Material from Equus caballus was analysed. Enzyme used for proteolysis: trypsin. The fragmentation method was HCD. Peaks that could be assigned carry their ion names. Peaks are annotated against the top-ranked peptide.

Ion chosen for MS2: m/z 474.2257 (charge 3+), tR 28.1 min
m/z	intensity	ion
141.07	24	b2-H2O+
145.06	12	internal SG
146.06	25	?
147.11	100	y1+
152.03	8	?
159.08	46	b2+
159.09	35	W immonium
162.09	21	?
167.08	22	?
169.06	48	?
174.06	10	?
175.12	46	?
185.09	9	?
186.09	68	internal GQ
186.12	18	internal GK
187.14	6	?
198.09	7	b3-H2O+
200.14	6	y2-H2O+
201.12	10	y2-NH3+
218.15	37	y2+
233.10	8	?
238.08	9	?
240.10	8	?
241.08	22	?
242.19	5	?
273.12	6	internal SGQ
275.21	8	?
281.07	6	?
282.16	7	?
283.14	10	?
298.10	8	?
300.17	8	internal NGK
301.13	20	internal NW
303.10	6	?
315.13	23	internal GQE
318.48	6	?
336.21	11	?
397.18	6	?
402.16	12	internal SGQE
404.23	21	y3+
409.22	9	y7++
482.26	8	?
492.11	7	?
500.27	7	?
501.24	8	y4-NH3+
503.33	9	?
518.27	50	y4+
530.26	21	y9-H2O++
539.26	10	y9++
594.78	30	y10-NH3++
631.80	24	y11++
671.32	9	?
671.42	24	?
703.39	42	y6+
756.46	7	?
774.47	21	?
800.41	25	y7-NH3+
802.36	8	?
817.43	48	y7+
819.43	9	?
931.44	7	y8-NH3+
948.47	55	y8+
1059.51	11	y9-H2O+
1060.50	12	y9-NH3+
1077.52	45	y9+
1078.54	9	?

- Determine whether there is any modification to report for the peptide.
  No, there is none to report.

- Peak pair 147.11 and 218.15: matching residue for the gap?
  A gap of 71.04 fits alanine (A), residue mass 71.04.

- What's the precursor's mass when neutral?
  Computed: 1419.655 Da. Method: (m/z − 1.00728) × 3.

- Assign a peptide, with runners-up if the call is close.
  * ASGQEMNGKNWAK (99%)

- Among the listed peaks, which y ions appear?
  y1, y2, y3, y4, y6, y7, y8, y9 and y11.